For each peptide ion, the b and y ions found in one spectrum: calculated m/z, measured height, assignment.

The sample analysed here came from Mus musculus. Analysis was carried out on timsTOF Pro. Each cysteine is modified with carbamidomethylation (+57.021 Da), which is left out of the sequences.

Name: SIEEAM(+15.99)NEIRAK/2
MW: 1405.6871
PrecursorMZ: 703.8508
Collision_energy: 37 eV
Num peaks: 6
459.21 57 b4
487.34 100 y4
730.42 46 y6
877.46 55 y7
948.49 95 y8
1077.54 44 y9

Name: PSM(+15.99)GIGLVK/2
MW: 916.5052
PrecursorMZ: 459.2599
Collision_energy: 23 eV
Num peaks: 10
332.13 100 b3
416.29 68 y4
502.23 35 b5
529.37 63 y5
559.25 47 b6
586.39 58 y6
672.34 25 b7
733.43 67 y7
771.41 66 b8
820.46 78 y8

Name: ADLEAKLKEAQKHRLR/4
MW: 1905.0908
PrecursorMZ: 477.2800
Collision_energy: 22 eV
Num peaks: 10
429.20 46 b4
435.26 99 b8^2
454.78 87 y7^2
519.30 100 y8^2
583.35 42 y9^2
639.89 74 y10^2
703.94 63 y11^2
739.46 56 y12^2
741.41 53 b7
803.98 78 y13^2

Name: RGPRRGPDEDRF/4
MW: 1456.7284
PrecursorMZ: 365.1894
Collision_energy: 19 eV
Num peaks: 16
322.19 40 y2
340.71 22 b6^2
341.15 10 y5^2
389.23 17 b7^2
389.67 11 y6^2
418.18 15 y7^2
437.21 64 y3
446.75 20 b8^2
467.28 5 b4
496.23 27 y8^2
511.27 13 b9^2
566.26 100 y4
568.78 30 b10^2
681.28 37 y5
778.34 20 y6
835.36 16 y7

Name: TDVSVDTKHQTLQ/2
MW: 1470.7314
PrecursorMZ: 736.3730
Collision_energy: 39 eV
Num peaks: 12
316.15 43 b3
403.18 45 b4
489.27 60 y4
502.25 72 b5
617.28 47 b6
626.33 58 y5
718.33 43 b7
754.42 100 y6
846.42 26 b8
855.47 60 y7
970.50 86 y8
1069.56 19 y9

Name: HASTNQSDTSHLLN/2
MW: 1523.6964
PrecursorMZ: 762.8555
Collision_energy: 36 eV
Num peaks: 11
296.14 75 b3
397.18 89 b4
496.29 100 y4
583.32 61 y5
639.28 51 b6
726.32 50 b7
799.39 82 y7
841.34 50 b8
942.39 50 b9
1014.49 59 y9
1029.42 72 b10

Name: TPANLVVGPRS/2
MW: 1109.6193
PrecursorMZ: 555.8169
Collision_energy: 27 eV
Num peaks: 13
359.20 24 y3
384.19 48 b4
416.23 42 y4
497.27 38 b5
515.29 56 y5
596.34 15 b6
614.36 100 y6
695.41 26 b7
727.45 28 y7
752.43 10 b8
841.49 38 y8
912.53 24 y9
1009.58 19 y10

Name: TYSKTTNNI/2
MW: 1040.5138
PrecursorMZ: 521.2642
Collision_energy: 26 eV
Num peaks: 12
352.15 7 b3
360.19 9 y3
461.24 2 y4
480.25 8 b4
562.28 7 y5
581.29 13 b5
682.34 11 b6
690.38 14 y6
777.41 100 y7
796.38 26 b7
910.43 13 b8
940.47 17 y8

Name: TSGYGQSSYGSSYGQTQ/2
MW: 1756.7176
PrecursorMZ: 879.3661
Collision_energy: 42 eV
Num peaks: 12
433.20 54 y4
466.19 74 b5
594.25 53 b6
596.27 37 y5
681.28 84 b7
683.30 26 y6
768.32 83 b8
770.33 100 y7
827.35 80 y8
931.38 54 b9
990.42 84 y9
1077.45 93 y10

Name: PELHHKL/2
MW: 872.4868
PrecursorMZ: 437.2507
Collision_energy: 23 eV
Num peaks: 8
340.19 82 b3
397.26 100 y3
477.25 26 b4
534.31 53 y4
614.30 43 b5
647.40 65 y5
742.40 39 b6
776.44 52 y6

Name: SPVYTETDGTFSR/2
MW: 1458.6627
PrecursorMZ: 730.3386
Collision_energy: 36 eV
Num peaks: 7
548.27 49 b5
567.29 29 y5
677.31 49 b6
682.32 62 y6
783.36 100 y7
912.41 66 y8
1013.45 70 y9